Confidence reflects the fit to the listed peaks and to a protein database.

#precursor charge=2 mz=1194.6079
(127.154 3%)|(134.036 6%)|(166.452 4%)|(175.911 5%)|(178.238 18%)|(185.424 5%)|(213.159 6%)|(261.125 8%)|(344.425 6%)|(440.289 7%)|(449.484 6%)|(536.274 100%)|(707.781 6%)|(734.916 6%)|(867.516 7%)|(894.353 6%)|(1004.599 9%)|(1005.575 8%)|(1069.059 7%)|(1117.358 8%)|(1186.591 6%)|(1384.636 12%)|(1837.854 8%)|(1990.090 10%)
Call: LVLNLTNVHPDDSFSTVPYEK (prob. 0.90)
Modified residues: none
Calculated monoisotopic mass: 2387.2009 Da
Backbone bonds with an ion: 5 of 20
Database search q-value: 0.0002
Measured neutral mass: 2387.201 Da
Order not shown by the fragments: L1-V2, L3-N4, L5-V8, P10-V17, P18-K21
Fragment matches: b2 = 213.159; int PY = 261.125; b4 = 440.289; y4 = 536.274; b8 = 867.516; b9 = 1004.599; y12 = 1384.636

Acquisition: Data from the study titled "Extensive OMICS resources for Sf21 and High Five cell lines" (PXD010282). Organisms in this study: Spodoptera frugiperda and Trichoplusia ni. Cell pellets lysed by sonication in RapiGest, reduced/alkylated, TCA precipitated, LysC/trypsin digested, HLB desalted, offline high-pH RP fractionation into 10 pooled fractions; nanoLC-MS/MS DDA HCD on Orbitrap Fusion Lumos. Experimental condition: strain: High Five; material: cells; extract: tryptic peptides, high pH reversed-phase prefractionated; method: MaxQuant Andromeda peak list, HCD FTMS. Proteolysis: trypsin. Fragment m/z values are singly charged equivalents where a charge could be assigned, and as recorded otherwise.